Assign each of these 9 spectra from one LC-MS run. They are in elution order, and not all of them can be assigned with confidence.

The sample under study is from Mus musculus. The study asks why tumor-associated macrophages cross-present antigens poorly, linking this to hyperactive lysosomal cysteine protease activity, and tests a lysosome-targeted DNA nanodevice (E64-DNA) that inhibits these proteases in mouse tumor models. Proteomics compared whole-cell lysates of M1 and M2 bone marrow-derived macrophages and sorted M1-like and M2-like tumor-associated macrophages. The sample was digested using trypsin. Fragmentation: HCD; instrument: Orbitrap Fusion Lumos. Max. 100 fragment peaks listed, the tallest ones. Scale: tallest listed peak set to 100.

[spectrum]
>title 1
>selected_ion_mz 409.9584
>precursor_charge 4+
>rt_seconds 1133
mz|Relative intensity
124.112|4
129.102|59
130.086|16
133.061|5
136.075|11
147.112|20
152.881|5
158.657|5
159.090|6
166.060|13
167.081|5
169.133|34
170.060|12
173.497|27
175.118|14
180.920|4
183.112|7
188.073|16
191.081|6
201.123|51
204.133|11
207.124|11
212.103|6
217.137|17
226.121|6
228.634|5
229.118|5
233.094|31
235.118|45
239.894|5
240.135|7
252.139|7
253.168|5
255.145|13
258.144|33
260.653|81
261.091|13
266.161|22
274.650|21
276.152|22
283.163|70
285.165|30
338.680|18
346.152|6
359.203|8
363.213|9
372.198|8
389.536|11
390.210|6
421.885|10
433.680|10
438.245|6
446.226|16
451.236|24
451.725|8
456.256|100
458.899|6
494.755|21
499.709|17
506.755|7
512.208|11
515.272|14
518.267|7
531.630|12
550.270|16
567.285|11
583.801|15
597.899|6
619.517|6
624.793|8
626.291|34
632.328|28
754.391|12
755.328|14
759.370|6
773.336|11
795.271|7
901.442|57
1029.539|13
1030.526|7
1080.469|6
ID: LMEPHKPERQDEK (95%)
PTMs: none | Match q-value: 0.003 | Protein match: Protein phosphatase 1F (Ppm1f, Q8CGA0) | Taxon: Mus musculus | Neutral mass: 1635.804 Da
What each peak is:
mz,ion
129.102,y1-H2O
130.086,y1-NH3
147.112,y1
217.137,a2
258.144,y2-H2O
276.152,y2
389.536,y9³⁺
421.885,y10³⁺
506.755,y8-NH3²⁺
515.272,y8²⁺
583.801,y9²⁺
632.328,y10²⁺
901.442,y7
1029.539,y8

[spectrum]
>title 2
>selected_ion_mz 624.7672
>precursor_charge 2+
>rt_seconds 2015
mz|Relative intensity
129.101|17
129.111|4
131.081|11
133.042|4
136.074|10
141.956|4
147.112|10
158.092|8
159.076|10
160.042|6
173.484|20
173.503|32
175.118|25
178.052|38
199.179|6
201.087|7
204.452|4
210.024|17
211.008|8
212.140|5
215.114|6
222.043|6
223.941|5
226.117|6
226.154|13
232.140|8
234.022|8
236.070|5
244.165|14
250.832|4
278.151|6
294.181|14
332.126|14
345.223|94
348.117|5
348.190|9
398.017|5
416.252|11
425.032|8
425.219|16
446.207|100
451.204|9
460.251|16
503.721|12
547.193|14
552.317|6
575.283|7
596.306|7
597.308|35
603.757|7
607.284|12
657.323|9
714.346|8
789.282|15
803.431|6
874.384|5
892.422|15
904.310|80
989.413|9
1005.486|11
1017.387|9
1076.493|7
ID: no reliable match
Neutral mass: 1247.520 Da

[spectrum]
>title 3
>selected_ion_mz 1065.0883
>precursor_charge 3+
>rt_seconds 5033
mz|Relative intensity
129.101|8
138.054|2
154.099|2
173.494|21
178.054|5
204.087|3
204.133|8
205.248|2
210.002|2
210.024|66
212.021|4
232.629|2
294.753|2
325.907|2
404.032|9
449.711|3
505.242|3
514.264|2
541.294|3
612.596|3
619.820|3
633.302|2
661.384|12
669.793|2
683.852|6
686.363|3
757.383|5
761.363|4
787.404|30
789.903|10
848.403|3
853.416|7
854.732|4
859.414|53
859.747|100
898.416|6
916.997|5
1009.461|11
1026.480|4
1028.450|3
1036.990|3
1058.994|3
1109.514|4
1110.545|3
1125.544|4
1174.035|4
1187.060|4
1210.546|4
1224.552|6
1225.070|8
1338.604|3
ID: no confident match
Neutral mass: 3192.243 Da

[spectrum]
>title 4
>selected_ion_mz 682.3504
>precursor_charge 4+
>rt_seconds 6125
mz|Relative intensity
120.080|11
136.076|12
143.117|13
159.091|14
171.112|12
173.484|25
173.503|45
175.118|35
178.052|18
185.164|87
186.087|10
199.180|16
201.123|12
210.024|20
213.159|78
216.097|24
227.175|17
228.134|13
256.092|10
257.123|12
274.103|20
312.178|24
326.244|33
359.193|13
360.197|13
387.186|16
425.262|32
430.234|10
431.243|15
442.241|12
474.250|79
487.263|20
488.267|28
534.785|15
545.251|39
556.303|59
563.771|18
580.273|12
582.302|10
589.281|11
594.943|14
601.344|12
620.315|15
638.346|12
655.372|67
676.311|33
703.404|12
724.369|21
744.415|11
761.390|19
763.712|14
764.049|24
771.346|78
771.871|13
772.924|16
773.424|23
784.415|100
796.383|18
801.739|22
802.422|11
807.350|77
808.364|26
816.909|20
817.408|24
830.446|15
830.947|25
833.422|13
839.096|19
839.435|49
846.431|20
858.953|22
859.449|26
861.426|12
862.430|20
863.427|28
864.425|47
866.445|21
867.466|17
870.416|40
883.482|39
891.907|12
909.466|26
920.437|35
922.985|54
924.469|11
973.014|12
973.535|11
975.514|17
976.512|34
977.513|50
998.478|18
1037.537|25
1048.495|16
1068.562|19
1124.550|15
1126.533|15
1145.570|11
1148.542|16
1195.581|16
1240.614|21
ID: not identified
Neutral mass: 2725.372 Da

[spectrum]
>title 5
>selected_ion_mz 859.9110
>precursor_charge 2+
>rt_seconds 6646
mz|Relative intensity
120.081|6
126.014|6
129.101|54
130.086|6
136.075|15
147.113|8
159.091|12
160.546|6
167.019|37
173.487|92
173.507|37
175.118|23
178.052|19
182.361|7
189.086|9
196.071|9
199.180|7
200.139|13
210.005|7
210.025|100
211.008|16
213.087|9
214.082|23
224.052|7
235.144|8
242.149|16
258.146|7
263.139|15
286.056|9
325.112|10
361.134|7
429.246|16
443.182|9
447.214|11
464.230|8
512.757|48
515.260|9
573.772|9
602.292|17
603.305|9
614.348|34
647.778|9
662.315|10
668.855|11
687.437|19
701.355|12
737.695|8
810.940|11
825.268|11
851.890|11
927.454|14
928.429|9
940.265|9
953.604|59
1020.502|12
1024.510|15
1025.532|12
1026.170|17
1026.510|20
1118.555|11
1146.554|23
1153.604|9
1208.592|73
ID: none found
Neutral mass: 1717.807 Da

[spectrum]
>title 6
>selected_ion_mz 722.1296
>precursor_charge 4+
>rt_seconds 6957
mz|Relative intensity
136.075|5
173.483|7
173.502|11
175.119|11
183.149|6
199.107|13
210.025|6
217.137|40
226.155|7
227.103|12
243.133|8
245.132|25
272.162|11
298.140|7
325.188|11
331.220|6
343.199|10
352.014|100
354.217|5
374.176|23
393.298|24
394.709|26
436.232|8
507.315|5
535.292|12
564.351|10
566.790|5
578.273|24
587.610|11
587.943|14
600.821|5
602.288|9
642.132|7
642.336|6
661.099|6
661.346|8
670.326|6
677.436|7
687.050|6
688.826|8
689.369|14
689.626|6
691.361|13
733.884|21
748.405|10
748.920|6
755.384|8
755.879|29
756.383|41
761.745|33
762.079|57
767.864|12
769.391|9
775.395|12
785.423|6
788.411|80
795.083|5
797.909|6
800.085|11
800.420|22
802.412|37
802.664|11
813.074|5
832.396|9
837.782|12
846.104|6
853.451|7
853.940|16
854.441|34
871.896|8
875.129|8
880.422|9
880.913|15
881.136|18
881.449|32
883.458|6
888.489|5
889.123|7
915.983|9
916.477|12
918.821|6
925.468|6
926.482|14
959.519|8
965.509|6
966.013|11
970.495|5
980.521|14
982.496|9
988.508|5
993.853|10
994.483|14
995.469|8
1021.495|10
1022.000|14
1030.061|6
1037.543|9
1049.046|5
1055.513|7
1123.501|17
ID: unidentified
Neutral mass: 2884.489 Da
Seems to contain ions of: MLEIDPQKVNIHGGAVSLGHPIGMSGAR [z=4] - y1 175.119, b2 245.132, b3 374.176, y6 578.273, b5 602.288, y8 788.411, y9 925.468

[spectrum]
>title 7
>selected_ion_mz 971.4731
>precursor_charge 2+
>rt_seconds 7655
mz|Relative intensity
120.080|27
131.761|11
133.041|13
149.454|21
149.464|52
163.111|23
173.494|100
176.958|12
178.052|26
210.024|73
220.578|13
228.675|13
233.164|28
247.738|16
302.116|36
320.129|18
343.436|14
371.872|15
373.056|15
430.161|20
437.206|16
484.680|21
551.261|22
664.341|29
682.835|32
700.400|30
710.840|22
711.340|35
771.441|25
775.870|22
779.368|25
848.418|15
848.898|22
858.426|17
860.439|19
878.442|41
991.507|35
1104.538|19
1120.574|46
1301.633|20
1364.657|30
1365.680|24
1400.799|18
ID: no peptide assigned
Neutral mass: 1940.932 Da

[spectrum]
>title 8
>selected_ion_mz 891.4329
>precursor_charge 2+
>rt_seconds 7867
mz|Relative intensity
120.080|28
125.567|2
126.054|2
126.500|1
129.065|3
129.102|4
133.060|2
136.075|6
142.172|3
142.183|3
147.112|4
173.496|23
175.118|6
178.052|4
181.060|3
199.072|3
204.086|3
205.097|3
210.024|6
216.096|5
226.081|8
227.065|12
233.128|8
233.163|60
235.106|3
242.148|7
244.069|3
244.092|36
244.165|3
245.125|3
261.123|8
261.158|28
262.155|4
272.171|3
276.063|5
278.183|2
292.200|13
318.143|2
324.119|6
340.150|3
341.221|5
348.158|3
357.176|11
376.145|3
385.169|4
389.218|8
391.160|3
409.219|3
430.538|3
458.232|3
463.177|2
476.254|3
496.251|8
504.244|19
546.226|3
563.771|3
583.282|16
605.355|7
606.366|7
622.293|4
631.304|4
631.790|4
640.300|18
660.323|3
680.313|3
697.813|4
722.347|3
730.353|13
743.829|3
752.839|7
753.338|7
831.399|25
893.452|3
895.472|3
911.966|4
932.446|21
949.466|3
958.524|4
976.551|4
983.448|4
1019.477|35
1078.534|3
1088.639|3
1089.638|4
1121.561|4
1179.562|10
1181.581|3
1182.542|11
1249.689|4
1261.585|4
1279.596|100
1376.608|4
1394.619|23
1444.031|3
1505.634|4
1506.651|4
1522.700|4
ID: unidentified
Neutral mass: 1780.851 Da

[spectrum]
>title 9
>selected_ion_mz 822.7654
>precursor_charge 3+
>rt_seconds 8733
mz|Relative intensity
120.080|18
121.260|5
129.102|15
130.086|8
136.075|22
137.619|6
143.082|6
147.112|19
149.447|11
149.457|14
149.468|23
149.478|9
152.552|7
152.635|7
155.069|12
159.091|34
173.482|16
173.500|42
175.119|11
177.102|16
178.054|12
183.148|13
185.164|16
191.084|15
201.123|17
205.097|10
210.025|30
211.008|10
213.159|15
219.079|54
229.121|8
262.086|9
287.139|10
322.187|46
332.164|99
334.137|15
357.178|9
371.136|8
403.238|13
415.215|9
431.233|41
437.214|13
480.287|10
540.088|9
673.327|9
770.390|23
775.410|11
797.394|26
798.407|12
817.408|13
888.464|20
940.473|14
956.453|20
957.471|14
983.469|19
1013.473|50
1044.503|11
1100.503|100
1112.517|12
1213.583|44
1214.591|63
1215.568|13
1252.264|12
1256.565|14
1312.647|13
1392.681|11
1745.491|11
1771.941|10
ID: none found
Neutral mass: 2465.274 Da